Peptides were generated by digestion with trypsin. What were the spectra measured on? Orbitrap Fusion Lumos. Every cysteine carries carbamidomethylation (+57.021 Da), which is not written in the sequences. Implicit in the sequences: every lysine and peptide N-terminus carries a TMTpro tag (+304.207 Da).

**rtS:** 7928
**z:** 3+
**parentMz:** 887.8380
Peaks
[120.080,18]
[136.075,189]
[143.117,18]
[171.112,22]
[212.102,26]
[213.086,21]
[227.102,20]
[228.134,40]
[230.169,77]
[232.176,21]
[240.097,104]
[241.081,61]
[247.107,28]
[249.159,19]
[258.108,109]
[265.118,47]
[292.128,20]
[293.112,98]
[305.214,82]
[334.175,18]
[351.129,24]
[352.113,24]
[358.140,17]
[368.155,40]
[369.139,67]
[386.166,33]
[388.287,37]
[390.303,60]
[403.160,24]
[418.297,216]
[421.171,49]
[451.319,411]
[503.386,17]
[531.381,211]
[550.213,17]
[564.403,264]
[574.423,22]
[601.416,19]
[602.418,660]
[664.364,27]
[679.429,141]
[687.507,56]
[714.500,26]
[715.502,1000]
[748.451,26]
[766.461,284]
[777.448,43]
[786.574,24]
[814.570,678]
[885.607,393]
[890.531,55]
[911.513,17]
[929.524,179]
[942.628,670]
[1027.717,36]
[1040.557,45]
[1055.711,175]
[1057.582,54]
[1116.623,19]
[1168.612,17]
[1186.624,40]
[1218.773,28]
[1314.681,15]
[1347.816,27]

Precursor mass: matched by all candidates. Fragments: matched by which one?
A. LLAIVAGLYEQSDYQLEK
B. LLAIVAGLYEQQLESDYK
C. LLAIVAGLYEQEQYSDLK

(C)
Matches among the b and y ions: 13 for A, 13 for B and 18 for C.

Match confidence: 0.99
Peak assignments: y1 +K 451.319 | y2 +L 564.403 | y3 +D 679.429 | y4 +S 766.461 | y5 +Y 929.524 | y6 +Q 1057.582 | y7 +E 1186.624 | y8 +Q 1314.681 | b1 +L 418.297 | b2 +L 531.381 | b3 +A 602.418 | b4 +I 715.502 | b5 +V 814.570 | b6 +A 885.607 | b7 +G 942.628 | b8 +L 1055.711 | b9 +Y 1218.773 | b10 +E 1347.816 | y4-H2O 748.451 | y5-H2O 911.513 | y6-NH3 1040.557 | y7-H2O 1168.612 | a1 390.303 | a2 503.386 | a3 574.423 | a4 687.507 | a5 786.574 | a8 1027.717 | internal VA-CO 143.117 | internal VA 171.112 | internal VAG 228.134 | internal EQ-H2O 240.097 | internal EQ 258.108 | internal YE-CO 265.118 | internal QY 292.128 | internal YE 293.112 | internal GLY 334.175 | internal QEQ-H2O 368.155 | internal QEQ 386.166 | internal YEQ-H2O 403.160 | internal YEQ 421.171 | internal YEQE 550.213 | imm(Y) 136.075 | cleaved tag 305.214